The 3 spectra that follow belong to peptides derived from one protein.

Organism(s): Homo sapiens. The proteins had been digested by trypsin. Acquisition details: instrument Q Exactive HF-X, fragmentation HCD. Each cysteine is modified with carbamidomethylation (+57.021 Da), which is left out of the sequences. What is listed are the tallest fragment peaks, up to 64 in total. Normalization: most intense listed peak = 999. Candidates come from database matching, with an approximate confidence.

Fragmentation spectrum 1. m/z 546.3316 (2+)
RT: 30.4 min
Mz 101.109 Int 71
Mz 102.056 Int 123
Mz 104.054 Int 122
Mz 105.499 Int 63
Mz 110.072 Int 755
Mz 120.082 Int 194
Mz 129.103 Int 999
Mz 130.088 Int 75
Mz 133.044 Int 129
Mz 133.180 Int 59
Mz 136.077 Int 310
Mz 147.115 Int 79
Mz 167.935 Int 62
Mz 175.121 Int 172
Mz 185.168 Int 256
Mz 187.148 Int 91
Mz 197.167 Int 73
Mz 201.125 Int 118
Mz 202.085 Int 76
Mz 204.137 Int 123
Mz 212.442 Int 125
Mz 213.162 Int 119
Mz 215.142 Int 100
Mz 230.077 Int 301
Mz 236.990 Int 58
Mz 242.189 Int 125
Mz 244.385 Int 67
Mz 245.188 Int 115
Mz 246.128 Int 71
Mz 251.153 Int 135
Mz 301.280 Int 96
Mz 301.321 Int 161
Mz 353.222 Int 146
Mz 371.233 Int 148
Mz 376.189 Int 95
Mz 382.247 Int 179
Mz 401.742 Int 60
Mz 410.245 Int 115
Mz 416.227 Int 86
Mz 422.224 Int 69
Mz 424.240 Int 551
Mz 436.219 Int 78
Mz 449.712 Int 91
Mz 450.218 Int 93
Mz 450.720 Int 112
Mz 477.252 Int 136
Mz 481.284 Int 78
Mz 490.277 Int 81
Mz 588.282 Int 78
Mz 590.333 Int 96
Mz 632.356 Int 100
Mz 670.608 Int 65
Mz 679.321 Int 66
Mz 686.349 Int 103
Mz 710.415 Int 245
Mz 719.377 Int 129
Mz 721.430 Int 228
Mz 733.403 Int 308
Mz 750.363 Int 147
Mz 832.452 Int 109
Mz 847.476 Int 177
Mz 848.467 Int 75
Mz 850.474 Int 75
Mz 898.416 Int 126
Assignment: KLEPELHLI
How sure: high
Identified fragments:
y2	245.188
y3	382.247
y6	721.430
y7	850.474
b2	242.189
b3	371.233
b6	710.415
b7	847.476
b7++	424.240
b3-H2O	353.222
a1	101.109
internal PELH	477.252
internal PELHL	590.333
imm(E)	102.056
imm(H)	110.072

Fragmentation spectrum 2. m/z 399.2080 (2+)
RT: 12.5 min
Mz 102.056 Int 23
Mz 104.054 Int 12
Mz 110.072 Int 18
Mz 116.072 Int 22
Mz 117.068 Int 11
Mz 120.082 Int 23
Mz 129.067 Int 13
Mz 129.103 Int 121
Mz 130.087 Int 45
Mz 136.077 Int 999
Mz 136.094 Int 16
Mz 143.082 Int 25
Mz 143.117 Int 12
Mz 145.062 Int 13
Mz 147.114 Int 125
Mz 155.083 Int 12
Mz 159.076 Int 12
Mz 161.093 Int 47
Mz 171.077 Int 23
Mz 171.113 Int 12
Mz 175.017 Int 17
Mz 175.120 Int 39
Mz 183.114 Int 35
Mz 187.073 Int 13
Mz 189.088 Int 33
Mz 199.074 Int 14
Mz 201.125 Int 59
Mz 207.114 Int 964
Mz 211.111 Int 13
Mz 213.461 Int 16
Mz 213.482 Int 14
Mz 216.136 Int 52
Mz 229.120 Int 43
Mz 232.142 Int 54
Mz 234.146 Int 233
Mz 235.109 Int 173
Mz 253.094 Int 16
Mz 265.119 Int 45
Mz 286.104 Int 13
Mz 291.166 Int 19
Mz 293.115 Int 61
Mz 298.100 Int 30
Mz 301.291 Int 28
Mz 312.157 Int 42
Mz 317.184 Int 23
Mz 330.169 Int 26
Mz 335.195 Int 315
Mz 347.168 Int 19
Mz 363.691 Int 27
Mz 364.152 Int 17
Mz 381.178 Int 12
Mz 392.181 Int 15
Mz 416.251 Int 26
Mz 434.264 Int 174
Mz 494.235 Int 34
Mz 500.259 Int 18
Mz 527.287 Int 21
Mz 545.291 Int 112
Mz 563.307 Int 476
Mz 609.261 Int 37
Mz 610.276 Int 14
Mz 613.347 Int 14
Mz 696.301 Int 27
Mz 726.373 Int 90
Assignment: AYEVTSK
How sure: very high
Identified fragments:
y1	147.114
y2	234.146
y3	335.195
y4	434.264
y5	563.307
y6	726.373
y6++	363.691
b2	235.109
b3	364.152
y1-H2O	129.103
y1-NH3	130.087
y2-H2O	216.136
y3-H2O	317.184
y4-H2O	416.251
y5-H2O	545.291
a2	207.114
internal TS-CO	161.093
internal TS-H2O	171.077
internal VT-H2O	183.114
internal TS	189.088
internal VT	201.125
internal EV-H2O	211.111
internal EV	229.120
internal YE-CO	265.119
internal YE	293.115
internal EVT-H2O	312.157
internal EVT	330.169
imm(E)	102.056
imm(Y)	136.077

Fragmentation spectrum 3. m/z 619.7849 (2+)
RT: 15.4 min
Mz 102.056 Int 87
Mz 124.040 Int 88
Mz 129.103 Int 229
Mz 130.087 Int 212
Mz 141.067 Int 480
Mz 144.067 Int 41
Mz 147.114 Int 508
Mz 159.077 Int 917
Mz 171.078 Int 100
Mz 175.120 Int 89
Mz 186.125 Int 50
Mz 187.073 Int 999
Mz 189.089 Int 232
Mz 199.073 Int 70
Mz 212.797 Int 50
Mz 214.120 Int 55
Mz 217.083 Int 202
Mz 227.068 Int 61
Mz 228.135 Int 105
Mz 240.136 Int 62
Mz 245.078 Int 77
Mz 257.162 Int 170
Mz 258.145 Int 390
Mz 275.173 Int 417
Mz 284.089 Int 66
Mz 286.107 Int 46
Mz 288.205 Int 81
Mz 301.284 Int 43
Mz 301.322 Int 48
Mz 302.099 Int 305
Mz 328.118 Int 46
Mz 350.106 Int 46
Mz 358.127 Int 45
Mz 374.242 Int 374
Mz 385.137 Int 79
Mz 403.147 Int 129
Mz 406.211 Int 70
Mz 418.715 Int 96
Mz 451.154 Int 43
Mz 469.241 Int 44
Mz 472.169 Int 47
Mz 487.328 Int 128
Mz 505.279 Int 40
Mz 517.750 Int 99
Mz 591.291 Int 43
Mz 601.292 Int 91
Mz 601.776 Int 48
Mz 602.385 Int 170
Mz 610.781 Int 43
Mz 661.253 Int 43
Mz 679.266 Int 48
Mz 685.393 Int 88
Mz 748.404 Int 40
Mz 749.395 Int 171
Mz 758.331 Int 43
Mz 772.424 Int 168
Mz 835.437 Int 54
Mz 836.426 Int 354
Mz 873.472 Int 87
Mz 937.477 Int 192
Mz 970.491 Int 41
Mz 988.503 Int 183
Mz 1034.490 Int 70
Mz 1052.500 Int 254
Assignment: GEDTSM[+15.9949]N[+0.9840]LVQK
How sure: very high
Identified fragments:
y1	147.114
y2	275.173
y3	374.242
y4	487.328
y6	749.395
y7	836.426
y7++	418.715
y8	937.477
y8++	469.241
y9	1052.500
b2	187.073
b3	302.099
b4	403.147
y1-H2O	129.103
y1-NH3	130.087
y2-H2O	257.162
y2-NH3	258.145
y6-CH4SO	685.393
y7-CH4SO	772.424
y8-CH4SO	873.472
y9-CH4SO	988.503
y9-H2O	1034.490
y9-H2O++	517.750
b3-H2O	284.089
b4-H2O	385.137
b5-H2O	472.169
a2	159.077
precursor-H2O++	610.781
internal TS-H2O	171.078
internal TS	189.089
internal DT-H2O	199.073
internal DT	217.083
internal ED-H2O	227.068
internal VQ	228.135
internal ED	245.078
internal SM[+15.9949]N[+0.9840]	350.106
internal DTSM[+15.9949]	451.154
imm(E)	102.056

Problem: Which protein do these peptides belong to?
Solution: Stromelysin-1 (MMP3, P08254).

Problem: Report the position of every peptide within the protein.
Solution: GEDTSMNLVQK (26-36), KLEPELHLI (321-329), AYEVTSK (343-349).

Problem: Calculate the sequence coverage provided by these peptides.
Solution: They account for 27 of the protein's 477 residues (6%).